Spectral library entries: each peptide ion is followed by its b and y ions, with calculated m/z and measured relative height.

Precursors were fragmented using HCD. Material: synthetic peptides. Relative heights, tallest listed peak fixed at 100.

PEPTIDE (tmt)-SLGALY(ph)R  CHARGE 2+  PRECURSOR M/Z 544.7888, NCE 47
175.119	100	y1+
317.202	42	b1+
418.149	12	y2+
430.286	16	b2+
487.308	75	b3+
531.233	7	y3+
558.345	89	b4+
602.270	8	y4+
659.291	21	y5+
671.429	15	b5+
772.375	11	y6+

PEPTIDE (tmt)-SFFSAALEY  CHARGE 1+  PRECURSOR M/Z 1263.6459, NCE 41
182.081	2	y1+
317.202	100	b1+
464.271	86	b2+
611.339	79	b3+
698.371	99	b4+
769.408	47	b5+
840.445	16	b6+
953.529	2	b7+

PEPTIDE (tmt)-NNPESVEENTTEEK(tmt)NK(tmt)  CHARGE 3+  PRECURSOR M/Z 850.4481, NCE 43
344.213	92	b1+
376.276	32	y1+
424.292	10	y3++
458.256	100	b2+
488.813	6	y4++
490.319	32	y2+
553.335	4	y5++
555.309	6	b3+
603.858	5	y6++
654.382	5	y7++
684.351	29	b4+
771.383	34	b5+
775.925	5	y9++
847.577	12	y3+
870.452	9	b6+
976.619	7	y4+
999.494	11	b7+
1105.662	4	y5+
1128.537	4	b8+
1206.709	6	y6+
1242.580	4	b9+

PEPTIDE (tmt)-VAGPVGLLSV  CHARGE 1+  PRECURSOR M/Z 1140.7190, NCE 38
205.118	4	y2+
318.202	2	y3+
329.239	100	b1+
400.276	77	b2+
457.297	86	b3+
554.350	14	b4+
653.418	34	b5+
684.429	2	y7+
710.440	66	b6+
823.524	30	b7+
936.608	10	b8+
1023.640	2	b9+

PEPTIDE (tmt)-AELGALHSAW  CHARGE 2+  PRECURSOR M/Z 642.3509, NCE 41
205.097	4	y1+
301.207	4	b1+
430.250	14	b2+
461.271	3	b7++
500.225	1	y4+
504.787	3	b8++
543.334	9	b3+
600.355	46	b4+
671.393	100	b5+
784.477	53	b6+

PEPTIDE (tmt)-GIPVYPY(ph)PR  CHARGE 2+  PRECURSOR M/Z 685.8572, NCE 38
175.119	15	y1+
272.172	22	y2+
287.192	85	b1+
400.276	100	b2+
497.328	7	b3+
596.397	42	b4+
612.254	54	y4+
759.460	32	b5+
775.317	27	y5+
874.386	6	y6+
971.439	70	y7+
1084.523	2	y8+
1099.543	4	b7+
1196.595	6	b8+

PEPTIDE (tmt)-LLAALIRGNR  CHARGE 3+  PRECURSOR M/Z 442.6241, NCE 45
175.119	46	y1+
251.646	2	y4++
289.162	4	y2+
308.188	2	y5++
343.254	80	b1+
346.183	33	y3+
364.730	2	y6++
400.248	3	y7++
435.767	4	y8++
456.338	85	b2+
492.309	9	y9++
527.375	100	b3+
598.413	43	b4+
615.369	1	y5+
728.453	1	y6+
799.490	2	y7+
824.581	1	b6+
870.527	3	y8+
983.611	1	y9+